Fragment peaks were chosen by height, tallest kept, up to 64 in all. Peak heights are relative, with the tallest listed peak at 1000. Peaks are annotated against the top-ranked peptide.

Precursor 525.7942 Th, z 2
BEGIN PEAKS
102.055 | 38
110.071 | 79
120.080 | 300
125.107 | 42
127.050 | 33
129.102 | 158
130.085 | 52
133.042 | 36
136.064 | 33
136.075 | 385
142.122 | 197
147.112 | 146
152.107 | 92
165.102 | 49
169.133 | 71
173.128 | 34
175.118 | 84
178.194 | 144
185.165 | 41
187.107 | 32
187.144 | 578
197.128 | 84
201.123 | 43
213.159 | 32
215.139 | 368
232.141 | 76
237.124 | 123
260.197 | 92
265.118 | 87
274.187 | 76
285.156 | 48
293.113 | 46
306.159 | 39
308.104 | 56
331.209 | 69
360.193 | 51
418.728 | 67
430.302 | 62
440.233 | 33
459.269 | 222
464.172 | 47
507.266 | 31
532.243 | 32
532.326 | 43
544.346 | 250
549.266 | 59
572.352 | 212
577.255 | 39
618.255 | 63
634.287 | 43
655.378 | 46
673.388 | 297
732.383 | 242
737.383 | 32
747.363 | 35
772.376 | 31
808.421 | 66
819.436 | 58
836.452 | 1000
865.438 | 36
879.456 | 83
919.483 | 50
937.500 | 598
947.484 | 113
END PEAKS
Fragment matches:
y1 +K	147.112
y2 +L	260.197
y4 +GL	430.302
y5 +N	544.346
y6 +E	673.388
y7 +Y	836.452
y7++	418.728
y8 +T	937.500
b2 +LT	215.139
y1-H2O	129.102
y1-NH3	130.085
y6-H2O	655.378
y8-H2O	919.483
b2-H2O	197.128
b3-H2O	360.193
a2	187.144
internal TY-CO	237.124
internal TY	265.118
internal NGL	285.156
internal YE	293.113
immonium E	102.055
immonium Y	136.075
Best candidate: LTYENGLLK (confidence 99%)
Modified residues: none; Molecular formula: C48H79N11O15; Source protein: Cation-independent mannose-6-phosphate receptor (IGF2R, P11717); Order not fixed by the main ion series: G6-L7

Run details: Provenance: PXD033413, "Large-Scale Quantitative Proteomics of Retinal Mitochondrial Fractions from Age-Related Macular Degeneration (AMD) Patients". Taxonomy: Homo sapiens. Conditions of this sample: material: retinal pigment epithelium, organelle-enriched fraction; clinical group: no AMD (Minnesota Grading System stage 1). Digestion was done with trypsin. Note that the instrument was Orbitrap Fusion Lumos.